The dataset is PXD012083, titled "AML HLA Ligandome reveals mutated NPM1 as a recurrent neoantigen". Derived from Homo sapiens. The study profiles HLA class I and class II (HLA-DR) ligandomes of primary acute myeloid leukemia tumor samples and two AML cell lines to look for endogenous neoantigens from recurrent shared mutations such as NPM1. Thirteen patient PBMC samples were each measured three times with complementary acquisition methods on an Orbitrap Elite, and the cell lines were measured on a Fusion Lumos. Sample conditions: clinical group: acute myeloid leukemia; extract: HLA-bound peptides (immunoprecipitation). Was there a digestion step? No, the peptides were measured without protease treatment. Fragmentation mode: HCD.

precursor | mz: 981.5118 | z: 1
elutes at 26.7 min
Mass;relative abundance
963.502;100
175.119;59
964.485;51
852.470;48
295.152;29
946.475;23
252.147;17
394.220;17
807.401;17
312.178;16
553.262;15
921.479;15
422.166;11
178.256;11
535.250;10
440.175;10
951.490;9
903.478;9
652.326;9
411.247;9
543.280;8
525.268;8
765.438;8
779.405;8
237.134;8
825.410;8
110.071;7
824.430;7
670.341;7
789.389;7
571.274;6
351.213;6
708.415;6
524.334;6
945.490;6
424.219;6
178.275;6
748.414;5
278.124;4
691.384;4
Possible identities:
* ESGPSIVHR, probability 0.99
Molecular formula: C41H68N14O14
Explained intensity: 67%
Precursor neutral mass: 980.505 Da
Residues whose order the peaks leave open: P4-S5
Interpreted peaks: {"175.119": "y1+", "312.178": "y2+", "411.247": "y3+", "524.334": "y4+", "708.415": "y6+", "765.438": "y7+", "852.470": "y8+", "571.274": "b6+", "670.341": "b7+", "807.401": "b8+", "691.384": "y6-NH3+", "748.414": "y7-NH3+", "440.175": "b5-H2O+", "553.262": "b6-H2O+", "652.326": "b7-H2O+", "789.389": "b8-H2O+", "543.280": "a6+", "779.405": "a8+", "963.502": "p-H2O+", "964.485": "p-NH3+", "237.134": "internal-VH", "110.071": "H immonium"}